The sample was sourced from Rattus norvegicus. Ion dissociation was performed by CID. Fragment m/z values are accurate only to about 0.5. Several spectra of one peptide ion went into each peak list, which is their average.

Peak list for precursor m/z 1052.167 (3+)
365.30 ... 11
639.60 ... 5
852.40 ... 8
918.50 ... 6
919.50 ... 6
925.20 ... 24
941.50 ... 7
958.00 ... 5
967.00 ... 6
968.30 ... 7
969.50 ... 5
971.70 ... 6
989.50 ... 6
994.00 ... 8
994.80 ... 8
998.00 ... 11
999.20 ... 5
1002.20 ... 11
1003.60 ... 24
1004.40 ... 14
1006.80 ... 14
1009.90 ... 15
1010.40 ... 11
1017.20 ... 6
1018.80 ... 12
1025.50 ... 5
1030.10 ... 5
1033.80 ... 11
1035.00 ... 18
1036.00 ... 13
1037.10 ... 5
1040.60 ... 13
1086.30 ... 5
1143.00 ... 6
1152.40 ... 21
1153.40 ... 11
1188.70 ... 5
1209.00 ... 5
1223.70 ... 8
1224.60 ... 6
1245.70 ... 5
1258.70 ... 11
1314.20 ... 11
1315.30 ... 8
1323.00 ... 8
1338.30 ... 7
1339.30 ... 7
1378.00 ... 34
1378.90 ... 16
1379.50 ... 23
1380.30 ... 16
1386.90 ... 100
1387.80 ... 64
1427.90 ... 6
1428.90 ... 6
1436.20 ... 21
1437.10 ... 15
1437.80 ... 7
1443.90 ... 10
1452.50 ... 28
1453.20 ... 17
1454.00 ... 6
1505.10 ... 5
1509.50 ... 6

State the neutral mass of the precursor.
M = (m/z − 1.00728) × 3 = 3153.479 Da.

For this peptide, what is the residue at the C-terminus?
K = lysine.

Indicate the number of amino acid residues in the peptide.
A total of 26 residues.

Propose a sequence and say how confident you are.
HNMPPC(+57.02)DFSPEKYQSLAYNHVLEIHK (prob. 0.99)

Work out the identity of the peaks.
1386.90 [y23^2]; 1378.00 [y23-18^2]; 1452.50 [y24^2]; 1003.60 [b25^3]; 925.20 [y23^3]; 1379.50 [b23^2]; 1152.40 [y19^2 or y9]; 1436.20 [b24^2]; 1035.00 [y17^2]; 1006.80 [y25^3]; 1002.20 [b17^2]; 1258.70 [b21^2]; 1223.70 [y10]; 852.40 [b7]; 1338.30 [y22^2]; 1509.50 [y25^2]; 989.50 [y8]; 1224.60 [y10 iso1]; 1209.00 [b20^2]; 1086.30 [b9]

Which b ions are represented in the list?
b7, b9, b17, b20, b21, b23, b24 and b25.